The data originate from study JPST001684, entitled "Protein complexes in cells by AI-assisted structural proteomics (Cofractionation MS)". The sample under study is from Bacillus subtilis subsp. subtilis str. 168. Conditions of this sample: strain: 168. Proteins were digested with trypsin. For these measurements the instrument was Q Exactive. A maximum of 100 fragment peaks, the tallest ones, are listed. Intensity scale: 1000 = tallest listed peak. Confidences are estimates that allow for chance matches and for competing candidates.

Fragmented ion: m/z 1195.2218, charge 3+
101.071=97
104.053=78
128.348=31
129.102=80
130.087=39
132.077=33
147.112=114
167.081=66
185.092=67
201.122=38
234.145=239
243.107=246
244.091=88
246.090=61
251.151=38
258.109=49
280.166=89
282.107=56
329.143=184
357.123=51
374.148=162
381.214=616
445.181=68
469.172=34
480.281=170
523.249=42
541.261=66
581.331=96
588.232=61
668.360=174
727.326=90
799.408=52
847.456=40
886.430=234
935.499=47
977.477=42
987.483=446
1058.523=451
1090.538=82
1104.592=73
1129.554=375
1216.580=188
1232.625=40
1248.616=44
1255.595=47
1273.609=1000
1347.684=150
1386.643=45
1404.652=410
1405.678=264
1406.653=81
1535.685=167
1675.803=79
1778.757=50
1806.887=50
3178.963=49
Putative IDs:
  GADPSLGEIHLSAVQEAMNQMMGSAATSMSTVFSK (0.99)
Modified residues: none
Formula: C149H243N41O53S4
Error: -0.8 ppm
Share of listed intensity explained: 86%
Cleavages seen: 24 of 34
Organism: Bacillus subtilis
Precursor neutral mass: 3582.644 Da
Order not shown by the fragments: G1-D3, P4-L6, G7-E8, I9-H10, S12-A13, Q15-A17, N19-Q20
Ion assignments:
101.071 → a2
104.053 → immonium M
129.102 → y1-H2O
130.087 → y1-NH3
147.112 → y1
167.081 → internal PS-H2O
185.092 → internal PS
201.122 → internal SL
234.145 → y2
243.107 → internal NQ
244.091 → b3
246.090 → internal MN
251.151 → internal IH
258.109 → internal QE
329.143 → internal QEA
374.148 → internal MNQ
381.214 → y3
480.281 → y4
523.249 → b6-H2O
541.261 → b6
581.331 → y5
668.360 → y6
727.326 → b8
799.408 → y7
886.430 → y8
977.477 → b10
987.483 → y9
1058.523 → y10
1090.538 → b11
1129.554 → y11
1216.580 → y12
1248.616 → b13
1255.595 → y13-H2O
1273.609 → y13
1347.684 → b14
1386.643 → y14-H2O
1404.652 → y14
1535.685 → y15
1675.803 → b17
1806.887 → b18